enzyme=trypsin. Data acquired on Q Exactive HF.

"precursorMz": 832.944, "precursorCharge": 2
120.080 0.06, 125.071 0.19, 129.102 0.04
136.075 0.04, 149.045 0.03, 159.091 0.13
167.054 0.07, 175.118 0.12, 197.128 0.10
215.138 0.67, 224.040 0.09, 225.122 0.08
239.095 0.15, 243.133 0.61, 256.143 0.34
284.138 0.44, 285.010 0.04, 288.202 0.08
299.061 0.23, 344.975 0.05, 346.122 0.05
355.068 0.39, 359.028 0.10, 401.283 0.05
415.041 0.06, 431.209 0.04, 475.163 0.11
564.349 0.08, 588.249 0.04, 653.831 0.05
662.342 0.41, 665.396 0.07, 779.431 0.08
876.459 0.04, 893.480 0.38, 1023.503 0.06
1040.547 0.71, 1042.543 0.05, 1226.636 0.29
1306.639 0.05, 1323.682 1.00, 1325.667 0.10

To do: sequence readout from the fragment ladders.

The 2+ precursor ion, m/z 832.944, has neutral mass 1663.873 Da.

y ladder, starting at 19.018 for water plus a proton, read from the C-terminus:
y1 175.118: +156.100 = R
y2 288.202: +113.084 = L/I
y3 401.283: +113.081 = L/I
y4 564.349: +163.066 = Y
y5 665.396: +101.047 = T
y6 779.431: +114.035 = N
y7 893.480: +114.049 = N
y8 1040.547: +147.067 = F
y9 1226.636: +186.089 = W
y10 1323.682: +97.046 = P
Last y ion to MH+: 341.20 = residues not identified by this step

Putting the steps together: <341.20>PWFNNTYLLR. This is not a full sequence. I and L are not distinguished.

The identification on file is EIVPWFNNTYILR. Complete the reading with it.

EIV accounts for the 341.20 gap (calc. 341.195).
The peptide's calculated mass is 1663.872 Da.

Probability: 0.99
Assignments: 120.08 -> imm. F; 136.08 -> imm. Y; 159.09 -> imm. W; 175.12 -> y1; 197.13 -> internal-VP; 215.14 -> a2; 225.12 -> b2-H2O; 243.13 -> b2; 256.14 -> internal-PW-CO; 284.14 -> internal-PW; 288.20 -> y2; 401.28 -> y3; 431.21 -> internal-PWF; 564.35 -> y4; 653.83 -> y10-NH3++; 662.34 -> y10++; 665.40 -> y5; 779.43 -> y6; 876.46 -> y7-NH3; 893.48 -> y7; 1040.55 -> y8; 1226.64 -> y9; 1323.68 -> y10